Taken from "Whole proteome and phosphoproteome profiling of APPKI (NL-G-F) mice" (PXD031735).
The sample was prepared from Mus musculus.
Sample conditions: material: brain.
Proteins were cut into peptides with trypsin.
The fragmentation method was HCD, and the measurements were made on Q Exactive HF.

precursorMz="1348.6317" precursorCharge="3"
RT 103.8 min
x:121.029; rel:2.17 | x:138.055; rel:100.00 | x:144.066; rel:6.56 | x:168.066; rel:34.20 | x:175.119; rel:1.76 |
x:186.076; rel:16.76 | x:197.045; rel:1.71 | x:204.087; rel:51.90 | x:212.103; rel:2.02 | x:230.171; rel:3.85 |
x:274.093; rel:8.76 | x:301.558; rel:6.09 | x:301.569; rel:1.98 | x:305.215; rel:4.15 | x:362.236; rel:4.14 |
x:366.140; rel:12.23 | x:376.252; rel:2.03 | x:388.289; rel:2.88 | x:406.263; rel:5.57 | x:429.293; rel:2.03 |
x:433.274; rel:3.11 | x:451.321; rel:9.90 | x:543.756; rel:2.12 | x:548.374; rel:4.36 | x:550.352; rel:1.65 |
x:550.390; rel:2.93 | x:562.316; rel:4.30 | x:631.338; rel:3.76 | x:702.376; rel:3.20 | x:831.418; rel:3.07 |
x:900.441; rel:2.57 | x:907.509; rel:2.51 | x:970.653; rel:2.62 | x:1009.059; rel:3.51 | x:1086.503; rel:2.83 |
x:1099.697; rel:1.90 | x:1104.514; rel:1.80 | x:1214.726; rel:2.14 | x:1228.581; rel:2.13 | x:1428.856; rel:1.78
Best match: (tmtpro)-GAES(ph)AESADAAIM(ox)NNDPNFT(ph)ETIDESK(tmtpro)K(tmtpro), probability 45%; (tmtpro)-GAES(ph)AES(ph)ADAAIM(ox)NNDPNFTETIDESK(tmtpro)K(tmtpro), probability 40%
Neutral mass: 4042.873 Da
Assignments (first sequence):
305.215  intact tag
362.236  b1
433.274  b2
451.321  y1
550.352  y4 2+
562.316  b3
631.338  b4-H3PO4
702.376  b5-H3PO4
831.418  b6-H3PO4
970.653  y3
1099.697  y4
1104.514  b9-H3PO4
1214.726  y5
1428.856  y7